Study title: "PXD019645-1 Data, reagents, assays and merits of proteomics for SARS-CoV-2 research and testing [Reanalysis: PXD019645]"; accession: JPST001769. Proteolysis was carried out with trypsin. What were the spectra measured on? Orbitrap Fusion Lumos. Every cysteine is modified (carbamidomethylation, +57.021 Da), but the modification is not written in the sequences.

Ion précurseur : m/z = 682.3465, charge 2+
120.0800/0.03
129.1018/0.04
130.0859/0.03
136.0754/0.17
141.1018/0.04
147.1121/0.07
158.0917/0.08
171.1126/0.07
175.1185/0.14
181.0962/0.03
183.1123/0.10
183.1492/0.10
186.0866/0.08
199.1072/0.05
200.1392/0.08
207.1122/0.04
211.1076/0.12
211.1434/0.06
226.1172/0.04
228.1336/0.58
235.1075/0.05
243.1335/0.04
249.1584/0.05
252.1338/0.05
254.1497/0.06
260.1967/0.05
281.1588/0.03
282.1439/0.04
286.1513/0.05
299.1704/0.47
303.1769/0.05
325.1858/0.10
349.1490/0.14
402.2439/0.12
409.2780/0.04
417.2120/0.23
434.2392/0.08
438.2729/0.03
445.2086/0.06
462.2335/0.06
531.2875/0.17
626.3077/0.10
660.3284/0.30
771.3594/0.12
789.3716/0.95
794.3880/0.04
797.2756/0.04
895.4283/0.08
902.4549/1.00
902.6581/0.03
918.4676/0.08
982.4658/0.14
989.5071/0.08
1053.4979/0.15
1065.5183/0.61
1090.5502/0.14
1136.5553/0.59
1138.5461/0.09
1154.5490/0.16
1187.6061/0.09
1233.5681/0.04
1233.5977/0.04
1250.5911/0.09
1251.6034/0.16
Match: INAYIEEEVQR, probability 99%
Modifications: none
Precursor mass error: +0.4 ppm
Intensity explained: 70%
Backbone bonds with an ion: 10 of 10
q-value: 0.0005
Stretches of unproven order: none
Peak identities: 902.4549 [y7], 789.3716 [y6], 1065.5183 [y8], 1136.5553 [y9], 228.1336 [b2], 299.1704 [b3], 660.3284 [y5], 136.0754 [Imm-Y], 531.2875 [y4], 175.1185 [y1], 349.1490 [internal NAY], 211.1076 [b2-NH3], 771.3594 [y6-H2O], 402.2439 [y3], 1250.5911 [y10], 186.0866 [internal NA], 434.2392 [a4], 200.1392 [a2], 158.0917 [y1-NH3], 462.2335 [b4], 445.2086 [b4-NH3], 286.1513 [y2-NH3], 235.1075 [internal AY], 303.1769 [y2], 207.1122 [internal AY-CO], 243.1335 [internal IE], 282.1439 [b3-NH3], 1233.5681 [y10-NH3], 281.1588 [b3-H2O]